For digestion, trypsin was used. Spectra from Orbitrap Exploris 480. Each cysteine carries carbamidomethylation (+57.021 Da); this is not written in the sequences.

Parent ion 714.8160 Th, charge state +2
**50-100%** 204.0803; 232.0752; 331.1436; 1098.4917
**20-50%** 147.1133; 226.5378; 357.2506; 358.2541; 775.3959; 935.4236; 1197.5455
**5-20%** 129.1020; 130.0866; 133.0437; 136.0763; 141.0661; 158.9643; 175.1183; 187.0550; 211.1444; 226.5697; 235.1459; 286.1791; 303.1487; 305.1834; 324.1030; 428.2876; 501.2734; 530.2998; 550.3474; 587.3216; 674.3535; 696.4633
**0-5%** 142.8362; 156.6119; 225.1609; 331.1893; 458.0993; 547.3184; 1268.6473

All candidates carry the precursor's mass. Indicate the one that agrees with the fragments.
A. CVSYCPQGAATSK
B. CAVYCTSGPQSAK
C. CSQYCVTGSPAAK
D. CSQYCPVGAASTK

Choice B (CAVYCTSGPQSAK).

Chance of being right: 99%
Ions assigned: b2 232.08; b3 331.14; y10 1098.49; a2 204.08; y9 935.42; y8 775.40; y11 1197.55; y1 147.11; y7 674.35; y6 587.32; y5 530.30; a1 133.04; imm Y 136.08; a3 303.15; y3 305.18; y1-H2O 129.10; internal YC 324.10; y1-NH3 130.09